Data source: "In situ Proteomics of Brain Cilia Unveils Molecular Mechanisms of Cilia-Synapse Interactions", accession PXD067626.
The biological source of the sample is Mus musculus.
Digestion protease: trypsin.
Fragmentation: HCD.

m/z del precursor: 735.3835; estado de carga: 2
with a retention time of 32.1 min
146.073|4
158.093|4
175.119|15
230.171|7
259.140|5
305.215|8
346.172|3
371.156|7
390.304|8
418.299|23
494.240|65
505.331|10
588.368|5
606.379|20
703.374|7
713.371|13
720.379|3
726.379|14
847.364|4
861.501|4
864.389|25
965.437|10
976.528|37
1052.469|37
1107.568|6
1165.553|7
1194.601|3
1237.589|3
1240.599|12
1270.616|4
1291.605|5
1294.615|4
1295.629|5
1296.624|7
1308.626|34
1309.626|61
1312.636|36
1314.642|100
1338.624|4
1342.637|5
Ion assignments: y1+ 175.119, y4+ 494.240, y8+ 864.389, y9+ 965.437, y10+ 1052.469, b1+ 418.299, b2+ 505.331, b3+ 606.379, b6+ 861.501, b7+ 976.528, b8+ 1107.568, b9+ 1194.601, y1-NH3+ 158.093, y2-NH3+ 259.140, y3-NH3+ 346.172, y8-NH3+ 847.364, b3-H2O+ 588.368, a1+ 390.304, prec-H2O++ 726.379, int PSAD 371.156, intact tag 305.215
Leading candidate: [TMTpro]-LSTPSADMSTR 99%
Modified residues: a TMTpro tag on the N-terminus
Calculated monoisotopic mass: 1468.7516 Da
Precursor mass error: +0.6 ppm
Explained intensity: 49%
Bond coverage: 8 of 10
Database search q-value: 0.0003
Precursor neutral mass: 1468.752 Da
Order taken from the database: P4-A6